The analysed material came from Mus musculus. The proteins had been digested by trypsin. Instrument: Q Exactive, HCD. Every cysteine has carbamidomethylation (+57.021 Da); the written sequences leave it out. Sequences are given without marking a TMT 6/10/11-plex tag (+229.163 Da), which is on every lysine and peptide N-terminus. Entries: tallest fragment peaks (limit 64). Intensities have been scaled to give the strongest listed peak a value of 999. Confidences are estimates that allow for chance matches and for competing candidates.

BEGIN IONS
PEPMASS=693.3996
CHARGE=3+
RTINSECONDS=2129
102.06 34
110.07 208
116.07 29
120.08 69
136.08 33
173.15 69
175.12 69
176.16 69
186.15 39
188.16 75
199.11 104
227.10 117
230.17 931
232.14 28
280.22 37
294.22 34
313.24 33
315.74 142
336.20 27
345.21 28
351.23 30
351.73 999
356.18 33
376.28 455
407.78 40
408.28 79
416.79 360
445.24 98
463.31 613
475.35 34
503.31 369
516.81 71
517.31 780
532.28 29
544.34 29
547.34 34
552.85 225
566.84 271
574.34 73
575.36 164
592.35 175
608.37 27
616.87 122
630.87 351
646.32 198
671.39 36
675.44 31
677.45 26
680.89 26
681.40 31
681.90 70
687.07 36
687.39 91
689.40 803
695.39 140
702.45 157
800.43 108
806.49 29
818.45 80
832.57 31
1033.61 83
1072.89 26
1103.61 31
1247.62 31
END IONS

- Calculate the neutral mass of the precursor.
  From (m/z − 1.00728) × 3 we get 2077.177 Da.

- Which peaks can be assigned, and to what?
  376.28 y1+
463.31 y2+
592.35 y3+
689.40 y4+
345.21 y4++
818.45 y5+
294.22 b1++
702.45 b2+
351.73 b2++
408.28 b3++
1033.61 b4+
517.31 b4++
566.84 b5++
630.87 b6++
695.39 b7++
574.34 y3-H2O+
671.39 y4-H2O+
336.20 y4-H2O++
800.43 y5-H2O+
687.39 parent-H2O+++
199.11 int(EP-CO)
227.10 int(EP)
102.06 imm(E)
230.17 whole tag

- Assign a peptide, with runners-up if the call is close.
  KDIW[Dioxidation]VQEPESK
Conf.: 90%

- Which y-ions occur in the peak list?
  y1, y2, y3, y4 and y5.